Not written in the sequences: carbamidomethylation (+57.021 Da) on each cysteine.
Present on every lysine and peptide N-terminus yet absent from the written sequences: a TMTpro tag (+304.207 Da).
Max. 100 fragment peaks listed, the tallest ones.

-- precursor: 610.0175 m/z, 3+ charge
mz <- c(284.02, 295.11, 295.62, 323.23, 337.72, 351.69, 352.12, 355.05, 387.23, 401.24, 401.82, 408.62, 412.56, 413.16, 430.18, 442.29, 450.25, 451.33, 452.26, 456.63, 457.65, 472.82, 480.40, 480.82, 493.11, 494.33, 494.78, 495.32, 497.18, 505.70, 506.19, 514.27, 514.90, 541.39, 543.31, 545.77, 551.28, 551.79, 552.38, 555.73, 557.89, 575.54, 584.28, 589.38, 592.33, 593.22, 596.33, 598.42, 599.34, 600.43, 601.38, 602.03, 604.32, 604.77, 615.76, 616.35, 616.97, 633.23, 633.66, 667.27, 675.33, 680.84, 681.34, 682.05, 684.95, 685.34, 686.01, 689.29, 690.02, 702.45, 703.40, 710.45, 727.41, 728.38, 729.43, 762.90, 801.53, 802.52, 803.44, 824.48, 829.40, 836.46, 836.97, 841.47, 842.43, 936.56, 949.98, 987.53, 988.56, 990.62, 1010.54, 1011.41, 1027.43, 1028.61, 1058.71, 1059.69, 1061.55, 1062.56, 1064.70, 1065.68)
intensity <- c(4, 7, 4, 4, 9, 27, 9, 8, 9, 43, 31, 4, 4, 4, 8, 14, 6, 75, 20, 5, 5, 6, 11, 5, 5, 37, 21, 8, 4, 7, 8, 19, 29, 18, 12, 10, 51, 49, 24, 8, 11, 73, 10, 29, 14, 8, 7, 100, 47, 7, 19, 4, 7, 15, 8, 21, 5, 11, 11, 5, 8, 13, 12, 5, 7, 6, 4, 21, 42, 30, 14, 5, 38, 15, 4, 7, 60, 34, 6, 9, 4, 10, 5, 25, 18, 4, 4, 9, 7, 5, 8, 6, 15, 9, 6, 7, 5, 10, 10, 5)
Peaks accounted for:
mz,ion
451.33,y1+ +K
598.42,y2+ +F
727.41,y3+ +E
841.47,y4+ +N
514.27,y5++ +W
442.29,b1+ +H
589.38,b2+ +F
702.45,b3+ +I
351.69,b3++
801.53,b4+ +V
401.24,b4++
987.53,b5+ +W
494.33,b5++
551.28,b6++ +N
615.76,b7++ +E
710.45,y3-NH3+
824.48,y4-NH3+
1010.54,y5-NH3+
452.26,y1+ isotope
599.34,y2+ isotope
703.40,b3+ isotope
728.38,y3+ isotope
802.52,b4+ isotope
1011.41,y5-NH3+ isotope
Candidate sequences:
* HFIVWNEFK (confidence 0.99)
Precursor error: -1.2 ppm
Intensity explained: 46%
Backbone bonds with an ion: 8 of 8
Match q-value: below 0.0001
Source protein: Glycosyl hydrolases family 39 N-terminal catalytic domain-containing protein (KY5_1601c, A0A291Q4J9)
Residues: 197-205
Protein's organism: Streptomyces formicae
Neutral mass: 1827.031 Da

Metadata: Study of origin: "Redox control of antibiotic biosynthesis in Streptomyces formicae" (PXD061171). The sample material stems from Streptomyces formicae. The sample: material: whole-cell biomass; medium: SFM agar; time: 5 days growth. The digest was prepared with trypsin. Fragmentation by CID; spectra measured on Orbitrap Eclipse. Fragments were measured at unit resolution, so match them within 0.5 m/z.